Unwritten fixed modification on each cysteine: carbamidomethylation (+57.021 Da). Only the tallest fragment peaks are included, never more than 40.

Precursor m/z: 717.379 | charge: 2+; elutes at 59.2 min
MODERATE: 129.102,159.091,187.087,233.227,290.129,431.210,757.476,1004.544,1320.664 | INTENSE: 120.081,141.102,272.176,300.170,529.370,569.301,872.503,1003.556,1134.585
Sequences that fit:
1. IWMMDIDGLLVK: 99%
Mods: none; Share of listed intensity explained: 67%; Cleavages seen: 6 of 11; Measured neutral mass: 1432.743 Da; Order not shown by the fragments: I6-D7, G8-K12
Peaks accounted for: y5 at 529.370, y7 at 757.476, y8 at 872.503, y9 at 1003.556, y10 at 1134.585, y11 at 1320.664, b2 at 300.170, b3 at 431.210, y1-H2O at 129.102, a2 at 272.176, immonium W at 159.091

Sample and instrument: Recorded for this sample: material: salivary glands (mature females); extract: soluble protein, trypsin digest. Digest: trypsin. MS/MS acquired on Q Exactive Plus.